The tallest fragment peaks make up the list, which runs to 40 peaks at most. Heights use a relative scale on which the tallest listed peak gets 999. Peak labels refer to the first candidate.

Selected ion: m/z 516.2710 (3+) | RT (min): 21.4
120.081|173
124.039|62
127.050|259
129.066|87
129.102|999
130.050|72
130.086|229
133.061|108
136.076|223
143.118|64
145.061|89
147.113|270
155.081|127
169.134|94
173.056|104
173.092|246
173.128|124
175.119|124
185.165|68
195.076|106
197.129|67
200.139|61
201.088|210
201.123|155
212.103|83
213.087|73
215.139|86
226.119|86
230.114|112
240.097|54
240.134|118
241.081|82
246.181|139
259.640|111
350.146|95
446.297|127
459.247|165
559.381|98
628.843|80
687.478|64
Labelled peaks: y1-H2O at 129.102; y1-NH3 at 130.086; a2 at 145.061; y1 at 147.113; b2 at 173.056; y4-NH3++ at 215.139; y2 at 246.181; y4 at 446.297; y5 at 559.381; y11-NH3++ at 628.843; y6 at 687.478
Candidate peptides:
- GDTQEEAEKISIVK (prob. 90%)
Elemental formula: C65H111N17O26
Precursor mass error: +1.6 ppm
Matched intensity: 40%
Cleavages seen: 6 of 13
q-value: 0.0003
Precursor neutral mass: 1545.791 Da
Order not fixed by the main ion series: G1-D2, T3-E8, S11-I12

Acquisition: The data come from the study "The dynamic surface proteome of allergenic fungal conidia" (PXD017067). The sample: organism: Alternaria alternata; material: resting conidia. Digested with trypsin. Instrument | Q Exactive.